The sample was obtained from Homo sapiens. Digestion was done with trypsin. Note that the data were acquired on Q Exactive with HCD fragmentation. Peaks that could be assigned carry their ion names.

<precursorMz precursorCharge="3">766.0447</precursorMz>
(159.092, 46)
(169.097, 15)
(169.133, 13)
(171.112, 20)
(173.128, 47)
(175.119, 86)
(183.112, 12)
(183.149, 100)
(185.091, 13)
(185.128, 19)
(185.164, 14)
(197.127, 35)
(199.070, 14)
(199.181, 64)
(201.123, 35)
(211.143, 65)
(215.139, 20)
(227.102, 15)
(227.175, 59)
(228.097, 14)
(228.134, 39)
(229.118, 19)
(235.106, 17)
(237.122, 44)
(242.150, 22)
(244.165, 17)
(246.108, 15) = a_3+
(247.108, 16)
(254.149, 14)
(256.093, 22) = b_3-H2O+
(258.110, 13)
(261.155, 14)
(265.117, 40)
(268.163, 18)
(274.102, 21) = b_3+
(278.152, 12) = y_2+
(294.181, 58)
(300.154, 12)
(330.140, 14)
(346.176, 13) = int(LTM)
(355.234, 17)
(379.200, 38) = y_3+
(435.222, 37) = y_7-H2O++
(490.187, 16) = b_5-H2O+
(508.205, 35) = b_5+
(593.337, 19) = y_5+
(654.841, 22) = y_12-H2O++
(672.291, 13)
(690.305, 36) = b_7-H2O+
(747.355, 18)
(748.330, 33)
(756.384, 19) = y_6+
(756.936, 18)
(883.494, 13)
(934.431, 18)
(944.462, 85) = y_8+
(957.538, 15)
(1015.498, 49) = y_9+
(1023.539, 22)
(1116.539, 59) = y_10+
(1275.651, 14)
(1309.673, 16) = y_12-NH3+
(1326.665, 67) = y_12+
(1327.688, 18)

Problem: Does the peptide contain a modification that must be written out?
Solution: No reportable modification.

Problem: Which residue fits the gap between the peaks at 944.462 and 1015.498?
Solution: The residue mass of alanine (A) is 71.037, which matches the gap of 71.036.

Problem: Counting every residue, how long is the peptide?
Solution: 21 residues in total.

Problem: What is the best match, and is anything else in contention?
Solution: {"DGTYAVTYVPLTAGMYTLTMK": 0.99}

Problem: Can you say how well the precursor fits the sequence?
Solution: m/z calculated: 766.0462. Resulting error: -1.9 ppm.

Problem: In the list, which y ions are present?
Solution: y2, y3, y5, y6, y8, y9, y10 and y12.